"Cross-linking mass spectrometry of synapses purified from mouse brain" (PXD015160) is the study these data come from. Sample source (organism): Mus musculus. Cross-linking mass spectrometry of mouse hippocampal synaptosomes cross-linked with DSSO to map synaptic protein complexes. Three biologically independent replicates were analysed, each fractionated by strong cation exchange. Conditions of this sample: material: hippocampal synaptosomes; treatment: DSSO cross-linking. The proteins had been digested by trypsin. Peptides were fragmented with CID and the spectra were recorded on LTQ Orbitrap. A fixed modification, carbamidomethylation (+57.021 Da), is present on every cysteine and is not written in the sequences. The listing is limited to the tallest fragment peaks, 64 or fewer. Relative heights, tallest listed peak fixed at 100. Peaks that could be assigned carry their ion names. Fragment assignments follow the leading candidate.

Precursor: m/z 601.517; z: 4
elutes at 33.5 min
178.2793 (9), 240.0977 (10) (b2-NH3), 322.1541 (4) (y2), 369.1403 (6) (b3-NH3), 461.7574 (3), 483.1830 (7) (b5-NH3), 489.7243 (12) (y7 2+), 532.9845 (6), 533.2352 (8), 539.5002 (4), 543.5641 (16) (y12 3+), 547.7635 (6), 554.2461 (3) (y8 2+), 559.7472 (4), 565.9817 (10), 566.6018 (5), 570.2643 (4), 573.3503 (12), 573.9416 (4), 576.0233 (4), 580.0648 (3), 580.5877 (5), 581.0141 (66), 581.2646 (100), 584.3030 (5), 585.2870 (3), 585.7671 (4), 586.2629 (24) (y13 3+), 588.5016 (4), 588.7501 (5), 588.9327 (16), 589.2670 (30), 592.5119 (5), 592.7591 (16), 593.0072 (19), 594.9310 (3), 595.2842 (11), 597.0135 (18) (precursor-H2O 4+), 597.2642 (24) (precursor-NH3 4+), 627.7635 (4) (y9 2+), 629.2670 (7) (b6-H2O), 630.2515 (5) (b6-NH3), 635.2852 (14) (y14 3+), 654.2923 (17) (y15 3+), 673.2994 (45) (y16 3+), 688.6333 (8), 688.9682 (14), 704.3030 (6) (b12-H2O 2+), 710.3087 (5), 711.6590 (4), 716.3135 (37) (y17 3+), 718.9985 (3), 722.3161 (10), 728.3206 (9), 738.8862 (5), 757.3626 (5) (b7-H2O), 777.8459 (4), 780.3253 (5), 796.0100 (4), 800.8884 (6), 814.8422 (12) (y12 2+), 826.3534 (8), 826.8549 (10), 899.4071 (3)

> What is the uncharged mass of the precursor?
2402.039 Da, the result of (m/z minus 1.00728) times 4.

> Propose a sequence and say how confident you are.
QQEGGFKPNYM[Oxidation]ENREQEM[Oxidation]R, 99%

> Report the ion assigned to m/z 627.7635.
m/z 627.7635: y9 2+, the last 9 residues (MENREQEMR), charge 2+.

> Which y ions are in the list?
y2, y7, y8, y9, y12, y13, y14, y15, y16 and y17.

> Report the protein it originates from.
Paraspeckle component 1 (Pspc1, Q8R326), residues 374 to 392.